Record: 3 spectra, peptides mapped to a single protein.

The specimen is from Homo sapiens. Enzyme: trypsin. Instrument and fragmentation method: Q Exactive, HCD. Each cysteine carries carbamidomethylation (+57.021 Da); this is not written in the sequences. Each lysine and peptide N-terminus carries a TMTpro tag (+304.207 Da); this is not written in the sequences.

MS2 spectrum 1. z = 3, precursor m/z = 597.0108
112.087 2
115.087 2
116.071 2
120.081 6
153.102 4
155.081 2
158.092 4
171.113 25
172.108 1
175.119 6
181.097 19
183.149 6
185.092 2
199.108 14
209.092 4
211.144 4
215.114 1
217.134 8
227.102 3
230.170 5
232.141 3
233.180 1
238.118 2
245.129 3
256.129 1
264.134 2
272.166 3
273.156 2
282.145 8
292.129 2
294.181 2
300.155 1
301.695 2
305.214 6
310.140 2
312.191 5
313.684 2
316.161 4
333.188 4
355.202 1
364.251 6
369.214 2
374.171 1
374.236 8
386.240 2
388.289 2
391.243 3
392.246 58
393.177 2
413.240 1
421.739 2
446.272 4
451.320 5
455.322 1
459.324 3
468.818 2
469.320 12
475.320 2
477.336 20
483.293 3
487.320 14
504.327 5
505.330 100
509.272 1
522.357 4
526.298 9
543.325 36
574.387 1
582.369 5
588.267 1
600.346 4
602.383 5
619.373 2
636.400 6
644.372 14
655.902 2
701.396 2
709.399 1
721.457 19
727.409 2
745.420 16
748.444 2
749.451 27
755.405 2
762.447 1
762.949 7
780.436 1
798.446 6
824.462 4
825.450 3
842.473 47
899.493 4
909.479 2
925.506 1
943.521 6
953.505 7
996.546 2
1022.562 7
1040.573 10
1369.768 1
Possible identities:
1) SIPFPTPTTPLTGR (99%)
Peak labels:
mz,ion
175.119,y_1 +R
232.141,y_2 +G
333.188,y_3 +T
446.272,y_4 +L
543.325,y_5 +P
272.166,y_5++
644.372,y_6 +T
745.420,y_7 +T
842.473,y_8 +P
421.739,y_8++
943.521,y_9 +T
1040.573,y_10 +P
392.246,b_1 +S
505.330,b_2 +I
602.383,b_3 +P
749.451,b_4 +F
158.092,y_1-NH3
215.114,y_2-NH3
316.161,y_3-NH3
526.298,y_5-NH3
313.684,y_6-H2O++
727.409,y_7-H2O
824.462,y_8-H2O
825.450,y_8-NH3
925.506,y_9-H2O
1022.562,y_10-H2O
487.320,b_2-H2O
364.251,a_1
477.336,a_2
574.387,a_3
721.457,a_4
171.113,int. PT-CO
181.097,int. PT-H2O
183.149,int. IP-CO
199.108,int. PT
211.144,int. IP
217.134,int. PF-CO
245.129,int. PF
282.145,int. TPT-H2O
294.181,int. TPL-H2O
300.155,int. TPT
312.191,int. TPL
369.214,int. PLTG
413.240,int. TTPL
112.087,immonium R-NH3
120.081,immonium F
305.214,cleaved tag

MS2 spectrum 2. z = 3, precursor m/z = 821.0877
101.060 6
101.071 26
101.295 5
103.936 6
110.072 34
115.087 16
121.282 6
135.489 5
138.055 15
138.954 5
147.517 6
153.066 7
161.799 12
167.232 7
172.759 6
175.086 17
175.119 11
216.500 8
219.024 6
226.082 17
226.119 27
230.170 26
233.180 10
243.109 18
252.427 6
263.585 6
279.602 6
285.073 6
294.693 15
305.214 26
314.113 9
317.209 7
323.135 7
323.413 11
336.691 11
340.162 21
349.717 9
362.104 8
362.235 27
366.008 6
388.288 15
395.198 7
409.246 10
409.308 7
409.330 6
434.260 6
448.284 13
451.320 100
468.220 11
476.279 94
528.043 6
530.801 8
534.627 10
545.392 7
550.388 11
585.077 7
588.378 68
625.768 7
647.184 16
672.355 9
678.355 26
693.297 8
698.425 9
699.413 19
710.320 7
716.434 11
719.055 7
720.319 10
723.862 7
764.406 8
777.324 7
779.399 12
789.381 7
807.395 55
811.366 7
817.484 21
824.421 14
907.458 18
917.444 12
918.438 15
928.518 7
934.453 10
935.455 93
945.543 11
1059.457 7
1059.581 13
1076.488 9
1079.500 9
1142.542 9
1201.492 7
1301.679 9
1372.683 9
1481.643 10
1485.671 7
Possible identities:
1) GNW(+15.99)EQPQNQNQTQHK (90%)
Peak labels:
mz,ion
451.320,y_1 +K
588.378,y_2 +H
294.693,y_2++
716.434,y_3 +Q
817.484,y_4 +T
409.246,y_4++
945.543,y_5 +Q
1059.581,y_6 +N
1301.679,y_8 +NQ
362.235,b_1 +G
476.279,b_2 +N
678.355,b_3 +W(+15.99)
807.395,b_4 +E
935.455,b_5 +Q
698.425,y_3-H2O
699.413,y_3-NH3
928.518,y_5-NH3
789.381,b_4-H2O
917.444,b_5-H2O
448.284,a_2
779.399,a_4
907.458,a_5
226.119,int. QP
243.109,int. QN
340.162,int. PQN
468.220,int. QPQN
710.320,int. PQNQNQ
101.071,immonium Q
110.072,immonium H
305.214,cleaved tag

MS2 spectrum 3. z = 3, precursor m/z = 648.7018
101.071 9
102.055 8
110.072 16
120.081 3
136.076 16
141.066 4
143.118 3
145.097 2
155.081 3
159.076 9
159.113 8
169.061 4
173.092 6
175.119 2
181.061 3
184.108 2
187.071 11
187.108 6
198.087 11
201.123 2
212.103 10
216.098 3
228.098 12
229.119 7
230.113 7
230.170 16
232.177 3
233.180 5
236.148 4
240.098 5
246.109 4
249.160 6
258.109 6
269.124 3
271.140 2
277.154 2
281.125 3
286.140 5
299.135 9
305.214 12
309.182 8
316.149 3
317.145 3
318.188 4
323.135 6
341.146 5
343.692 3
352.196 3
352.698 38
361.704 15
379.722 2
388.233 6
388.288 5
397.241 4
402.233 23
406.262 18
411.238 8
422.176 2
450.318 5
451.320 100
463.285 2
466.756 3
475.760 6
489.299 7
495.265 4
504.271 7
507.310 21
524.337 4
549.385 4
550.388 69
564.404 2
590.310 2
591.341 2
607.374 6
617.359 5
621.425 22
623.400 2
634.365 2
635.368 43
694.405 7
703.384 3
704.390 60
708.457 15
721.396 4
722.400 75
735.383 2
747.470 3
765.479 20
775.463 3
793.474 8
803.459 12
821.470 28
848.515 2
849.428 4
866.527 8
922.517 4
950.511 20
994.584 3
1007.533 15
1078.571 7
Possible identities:
1) TTQSVEGATGSAVK (99%)
Peak labels:
mz,ion
451.320,y_1 +K
550.388,y_2 +V
621.425,y_3 +A
708.457,y_4 +S
765.479,y_5 +G
866.527,y_6 +T
994.584,y_8 +GA
406.262,b_1 +T
507.310,b_2 +T
635.368,b_3 +Q
722.400,b_4 +S
821.470,b_5 +V
950.511,b_6 +E
1007.533,b_7 +G
1078.571,b_8 +A
747.470,y_5-H2O
848.515,y_6-H2O
489.299,b_2-H2O
617.359,b_3-H2O
704.390,b_4-H2O
803.459,b_5-H2O
607.374,a_3
694.405,a_4
793.474,a_5
922.517,a_6
141.066,int. TG-H2O
145.097,int. AT-CO
155.081,int. AT-H2O
159.076,int. TG
159.113,int. SV-CO
169.061,int. EG-H2O
173.092,int. AT
187.071,int. EG
187.108,int. SV
198.087,int. QS-H2O
201.123,int. VE-CO
212.103,int. TQ-H2O
216.098,int. QS
228.098,int. TGS-H2O
229.119,int. VE
230.113,int. TQ
240.098,int. EGA-H2O
246.109,int. TGS
258.109,int. EGA
286.140,int. VEG
299.135,int. TQS-H2O
316.149,int. SVE
317.145,int. TQS
101.071,immonium Q
102.055,immonium E
305.214,cleaved tag

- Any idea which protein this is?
  Ubiquitin-associated protein 2-like (UBAP2L, Q14157).

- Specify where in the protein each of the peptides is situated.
  GNWEQPQNQNQTQHK (12-26), TTQSVEGATGSAVK (631-644), SIPFPTPTTPLTGR (836-849).

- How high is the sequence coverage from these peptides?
  The sequence coverage is 43 of 1087 residues, equal to 4%.